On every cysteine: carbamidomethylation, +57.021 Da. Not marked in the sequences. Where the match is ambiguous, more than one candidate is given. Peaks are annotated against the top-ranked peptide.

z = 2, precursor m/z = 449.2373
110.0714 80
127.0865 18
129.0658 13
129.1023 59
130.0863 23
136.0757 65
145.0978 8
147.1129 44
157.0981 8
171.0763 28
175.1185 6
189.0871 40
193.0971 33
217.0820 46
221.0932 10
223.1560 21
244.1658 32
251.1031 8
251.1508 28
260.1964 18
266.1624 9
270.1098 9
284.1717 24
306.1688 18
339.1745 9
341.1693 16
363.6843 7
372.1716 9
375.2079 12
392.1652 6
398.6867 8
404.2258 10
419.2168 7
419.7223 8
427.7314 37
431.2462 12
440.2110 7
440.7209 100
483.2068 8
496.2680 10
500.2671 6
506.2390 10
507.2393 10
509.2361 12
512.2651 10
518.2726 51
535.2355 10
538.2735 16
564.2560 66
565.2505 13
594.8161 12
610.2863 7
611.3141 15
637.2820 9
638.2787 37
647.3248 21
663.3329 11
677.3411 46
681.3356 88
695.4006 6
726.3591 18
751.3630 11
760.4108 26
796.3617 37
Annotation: {"110.07": "imm(H)", "129.10": "y1-H2O", "130.09": "y1-NH3", "147.11": "y1", "223.16": "a2", "251.15": "b2", "260.20": "y2", "440.72": "precursor-NH3^2+", "500.27": "y4-H2O", "509.24": "b4", "610.29": "a5", "638.28": "b5", "647.32": "y5", "751.36": "b6", "760.41": "y6"}
Best match: HLEEEIK
How sure: tentative
Could also be: HLEEELK, tentative
Precursor neutral mass: 896.460 Da

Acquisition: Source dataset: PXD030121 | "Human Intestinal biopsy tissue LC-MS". Sample origin: Homo sapiens. Experimental condition: material: colon biopsy tissue; clinical group: severe ulcerative colitis; treatment: none (no infliximab history). The protease here was trypsin. Acquired on Orbitrap Exploris 480 with HCD.